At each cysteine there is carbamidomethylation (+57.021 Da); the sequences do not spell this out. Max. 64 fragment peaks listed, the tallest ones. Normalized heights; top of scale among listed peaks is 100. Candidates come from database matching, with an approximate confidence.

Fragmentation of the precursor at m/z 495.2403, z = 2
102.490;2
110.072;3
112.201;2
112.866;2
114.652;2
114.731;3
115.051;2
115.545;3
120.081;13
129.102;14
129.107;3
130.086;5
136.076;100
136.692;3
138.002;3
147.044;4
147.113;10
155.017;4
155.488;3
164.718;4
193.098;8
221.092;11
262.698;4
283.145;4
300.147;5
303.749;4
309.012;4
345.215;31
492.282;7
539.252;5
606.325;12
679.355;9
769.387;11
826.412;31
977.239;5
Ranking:
* YGYNFPTK	high, 99%
Elemental formula: C48H64N10O13
Calculated monoisotopic mass: 988.4654 Da
Matched intensity: 75%
Cleavages seen: 6 of 7
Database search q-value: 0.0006
From protein: Myosin K, putative (PBANKA_0908500, A0A509AJF0)
Protein positions: 1354-1361
Taxon: Plasmodium berghei
Order not fixed by the main ion series: P6-T7
Peak assignments: 120.081 = immonium F, 129.102 = y1-H2O, 130.086 = y1-NH3, 136.076 = immonium Y, 147.113 = y1, 193.098 = a2, 221.092 = b2, 345.215 = y3, 492.282 = y4, 606.325 = y5, 769.387 = y6, 826.412 = y7

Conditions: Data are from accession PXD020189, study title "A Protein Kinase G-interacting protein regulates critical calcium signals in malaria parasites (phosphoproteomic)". The sample originates from Plasmodium berghei ANKA. Sample details: strain: ANKA. Digestion of the proteins employed trypsin. These spectra were measured on Orbitrap Fusion Lumos.